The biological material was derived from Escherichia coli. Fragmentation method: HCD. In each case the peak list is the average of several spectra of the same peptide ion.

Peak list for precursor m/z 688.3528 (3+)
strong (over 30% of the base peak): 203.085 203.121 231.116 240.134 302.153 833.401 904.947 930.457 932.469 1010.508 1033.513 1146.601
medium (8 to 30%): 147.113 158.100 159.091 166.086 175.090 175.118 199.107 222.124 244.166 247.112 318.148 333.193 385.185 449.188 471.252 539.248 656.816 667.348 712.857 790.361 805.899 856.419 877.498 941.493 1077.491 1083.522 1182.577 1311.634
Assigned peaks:
- 175.118: y1
- 833.401: y7
- 930.457: y17-NH3++
- 932.469: y8
- 1033.513: y9
- 1146.601: y10
Interpretation: VSTAN(+0.98)GRMVLTVTDDDLVR 0.90
Molecular formula: C85H147N25O32S; Cleavages seen: 5 of 18; Source protein: Diaminopimelate epimerase (dapF, P0A6K1); Residues: 97-115; Organism: Escherichia coli; Stretches of unproven order: V1-V9, T13-V18